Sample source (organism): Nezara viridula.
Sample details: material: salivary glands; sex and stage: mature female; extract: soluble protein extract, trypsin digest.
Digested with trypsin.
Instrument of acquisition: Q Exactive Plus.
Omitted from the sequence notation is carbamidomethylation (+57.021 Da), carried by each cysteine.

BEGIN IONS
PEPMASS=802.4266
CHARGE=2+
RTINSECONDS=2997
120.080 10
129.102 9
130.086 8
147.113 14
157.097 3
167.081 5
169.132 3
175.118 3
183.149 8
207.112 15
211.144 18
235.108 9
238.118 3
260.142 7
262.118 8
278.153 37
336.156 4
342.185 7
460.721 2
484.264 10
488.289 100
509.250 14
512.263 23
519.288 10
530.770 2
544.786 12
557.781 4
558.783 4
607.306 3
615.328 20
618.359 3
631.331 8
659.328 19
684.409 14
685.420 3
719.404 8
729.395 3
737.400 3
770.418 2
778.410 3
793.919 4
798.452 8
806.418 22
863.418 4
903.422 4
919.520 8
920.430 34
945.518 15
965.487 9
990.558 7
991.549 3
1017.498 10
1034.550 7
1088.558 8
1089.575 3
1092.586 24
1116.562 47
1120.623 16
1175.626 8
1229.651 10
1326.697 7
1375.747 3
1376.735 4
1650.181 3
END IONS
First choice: FGGLHFFNPVPIMK
Probability: 99%
Formula: C79H114N18O16S; Monoisotopic mass: 1602.8381 Da; Precursor mass error: +0.3 ppm; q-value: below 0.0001; From protein: Uncharacterized protein (NEZAVI_LOCUS9115, A0A9P0HDC6); Position in protein: 161-174; Species: Nezara viridula; Neutral mass: 1602.839 Da; Residues whose order the peaks leave open: F1-G3
Annotation: y1 147.11, y2 278.15, y4 488.29, y6 684.41, y7 798.45, y8 945.52, y9 1092.59, y10 1229.65, y10++ 615.33, b3 262.12, b5 512.26, b6 659.33, b8 920.43, b8++ 460.72, b9 1017.50, b9++ 509.25, b10 1116.56, b10++ 558.78, b11++ 607.31, b12 1326.70, y1-H2O 129.10, y1-NH3 130.09, y2-H2O 260.14, b8-NH3 903.42, a5 484.26, a6 631.33, a10 1088.56, p-NH3++ 793.92, internal-PI-CO 183.15, internal-PI 211.14, internal-PIM 342.19, immonium F 120.08